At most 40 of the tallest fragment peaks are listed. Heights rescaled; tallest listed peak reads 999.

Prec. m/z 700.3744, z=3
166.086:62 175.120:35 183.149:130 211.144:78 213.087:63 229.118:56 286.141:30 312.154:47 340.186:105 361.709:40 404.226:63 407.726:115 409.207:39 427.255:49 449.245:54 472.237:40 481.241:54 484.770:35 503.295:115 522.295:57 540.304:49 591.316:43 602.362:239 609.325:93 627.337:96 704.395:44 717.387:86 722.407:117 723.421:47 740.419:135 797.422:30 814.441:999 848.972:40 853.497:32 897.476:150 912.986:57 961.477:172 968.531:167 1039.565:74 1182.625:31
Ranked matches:
1. PIESLSLIDAVM(+15.99)PDVVQTR: high
Mods: oxidation on M12; Elemental formula: C91H155N23O31S; Calculated mass: 2098.0980 Da; Precursor mass error: +1.6 ppm; Explained intensity: 89%; Backbone bonds with an ion: 15 of 18; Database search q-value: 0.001
Annotated peaks: [(175.120, "y1"), (404.226, "y3"), (503.295, "y4"), (602.362, "y5"), (717.387, "y6"), (814.441, "y7"), (407.726, "y7^2"), (961.477, "y8"), (481.241, "y8^2"), (211.144, "b2"), (340.186, "b3"), (540.304, "b5"), (627.337, "b6"), (740.419, "b7"), (853.497, "b8"), (968.531, "b9"), (1039.565, "b10"), (797.422, "y7-NH3"), (897.476, "y8-CH4SO"), (449.245, "y8-CH4SO^2"), (472.237, "y8-H2O^2"), (409.207, "b4-H2O"), (522.295, "b5-H2O"), (609.325, "b6-H2O"), (722.407, "b7-H2O"), (183.149, "a2"), (213.087, "int. PD"), (229.118, "int. ID"), (286.141, "int. DAV"), (312.154, "int. PDV")]

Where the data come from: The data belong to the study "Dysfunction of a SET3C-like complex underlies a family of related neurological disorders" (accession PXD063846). The sample originates from Mus musculus. The sample: strain: Flp-In T-REx 293; material: cells; genotype: TBLR1 knockout; treatment: bait: wild-type TBLR1-mCherry. Digestion of the proteins employed trypsin. Tandem mass spectra were obtained by HCD.